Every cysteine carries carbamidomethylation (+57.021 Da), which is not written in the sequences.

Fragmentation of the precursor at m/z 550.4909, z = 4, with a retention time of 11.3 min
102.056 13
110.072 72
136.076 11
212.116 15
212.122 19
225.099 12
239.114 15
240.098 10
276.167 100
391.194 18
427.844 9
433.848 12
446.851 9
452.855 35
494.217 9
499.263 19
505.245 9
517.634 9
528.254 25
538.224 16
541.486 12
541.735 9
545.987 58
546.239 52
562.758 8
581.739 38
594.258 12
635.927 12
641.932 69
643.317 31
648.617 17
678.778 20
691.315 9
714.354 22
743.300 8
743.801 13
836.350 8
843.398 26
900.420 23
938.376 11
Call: VRQDSGAEGHSHSCYHDTR, 99%
Modified residues: only the fixed ones
Formula: C87H131N33O33S
Calculated monoisotopic mass: 2197.9308 Da
Precursor error: +1.7 ppm
Backbone bonds with an ion: 12 of 18
Protein match: E3 ubiquitin-protein ligase TRIM35 (TRIM35, Q9UPQ4)
Residues: 375-393
Species: Homo sapiens
Observed mass: 2197.934 Da
Explained peaks: Imm-E (102.056), Imm-H (110.072), Imm-Y (136.076), HS internal (225.099), y2 (276.167), y3 (391.194), y10+++ (433.848), y11+++ (452.855), b4 (499.263), y4 (528.254), y8++ (538.224), p-H2O++++ (545.987), p-NH3++++ (546.239), b11++ (562.758), y9++ (581.739), b17+++ (641.932), b6 (643.317), y11++ (678.778), y5 (691.315), b7 (714.354), y12++ (743.300), y12++ isotope (743.801), b15++ (836.350), b8 (843.398), b9 (900.420), y7 (938.376)

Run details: The specimen is from Homo sapiens. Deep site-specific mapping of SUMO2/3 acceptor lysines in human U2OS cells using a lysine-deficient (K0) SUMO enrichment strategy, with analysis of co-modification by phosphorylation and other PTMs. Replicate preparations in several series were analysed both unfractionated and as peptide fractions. Experimental condition: strain: U2OS; material: cells; method: Q Exactive HF; fraction: F1. Peptides were generated by digestion with trypsin. Fragmentation used: HCD.